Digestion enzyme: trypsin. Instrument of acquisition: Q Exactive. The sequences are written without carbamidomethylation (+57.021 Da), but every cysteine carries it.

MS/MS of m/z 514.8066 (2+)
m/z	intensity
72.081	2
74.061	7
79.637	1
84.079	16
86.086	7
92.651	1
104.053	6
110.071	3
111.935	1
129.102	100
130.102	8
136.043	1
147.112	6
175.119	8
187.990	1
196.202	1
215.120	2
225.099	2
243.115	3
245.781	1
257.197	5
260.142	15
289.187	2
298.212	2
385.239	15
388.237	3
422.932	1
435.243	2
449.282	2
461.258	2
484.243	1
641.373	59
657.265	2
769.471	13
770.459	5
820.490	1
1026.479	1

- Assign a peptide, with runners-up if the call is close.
  MKKPNAAIR
Confidence: 95%

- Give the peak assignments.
  imm(M): 104.053
y1: 175.119
b2-NH3: 243.115
KK internal: 257.197
b2: 260.142
y7++: 385.239
b3: 388.237
y8++: 449.282
y6: 641.373
y7: 769.471

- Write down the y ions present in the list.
  y1, y6, y7 and y8.

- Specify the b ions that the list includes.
  b2 and b3.

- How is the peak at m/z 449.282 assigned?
  Assignment for m/z 449.282: y8++, i.e. the last 8 residues (KKPNAAIR), charge 2+.

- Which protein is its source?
  (wild Malaysian banana) hypothetical protein (GSMUA_134610.1, A0A804IUZ7, Musa acuminata), residues 173 to 181 (shared; other genes: 3).